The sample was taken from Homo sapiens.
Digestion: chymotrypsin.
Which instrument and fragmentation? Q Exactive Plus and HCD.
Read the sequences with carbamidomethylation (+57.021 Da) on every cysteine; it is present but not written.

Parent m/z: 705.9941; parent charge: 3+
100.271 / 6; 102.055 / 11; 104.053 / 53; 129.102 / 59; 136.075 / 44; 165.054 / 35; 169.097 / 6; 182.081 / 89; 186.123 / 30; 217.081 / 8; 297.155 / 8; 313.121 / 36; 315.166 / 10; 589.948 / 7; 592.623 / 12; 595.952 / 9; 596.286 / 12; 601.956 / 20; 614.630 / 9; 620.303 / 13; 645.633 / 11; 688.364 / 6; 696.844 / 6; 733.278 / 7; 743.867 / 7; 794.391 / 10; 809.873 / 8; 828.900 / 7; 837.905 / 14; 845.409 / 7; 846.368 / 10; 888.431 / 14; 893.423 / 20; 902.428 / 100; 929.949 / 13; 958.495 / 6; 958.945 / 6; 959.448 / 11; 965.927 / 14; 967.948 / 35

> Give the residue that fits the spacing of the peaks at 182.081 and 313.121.
Between the peaks lies a gap of 131.040, matching methionine (M), for which the residue mass is 131.040.

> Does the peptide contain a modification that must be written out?
Modifications to report: none.

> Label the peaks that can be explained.
- 182.081: y1 +Y
- 313.121: y2 +M
- 965.927: y16++
- 186.123: b2 +GK
- 315.166: b3 +E
- 733.278: b6 +CEE
- 846.368: b7 +I
- 959.448: b8 +I
- 743.867: b13++
- 794.391: b14++ +T
- 837.905: b15++ +S
- 902.428: b16++ +E
- 967.948: b17++ +M
- 169.097: b2-NH3
- 297.155: b3-H2O
- 828.900: b15-H2O++
- 893.423: b16-H2O++
- 958.945: b17-H2O++
- 217.081: int. SE
- 102.055: immonium E
- 104.053: immonium M
- 136.075: immonium Y

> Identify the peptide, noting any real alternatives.
GKECEEIIRKGGETSEMY, 99%

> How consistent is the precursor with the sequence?
The mass error is -0.4 ppm, as the calculated m/z is 705.9944.

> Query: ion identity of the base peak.
The ion observed at m/z 902.428 is b16++. It represents the first 16 residues (GKECEEIIRKGGETSE), charge 2+.

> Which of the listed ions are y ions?
y1, y2 and y16.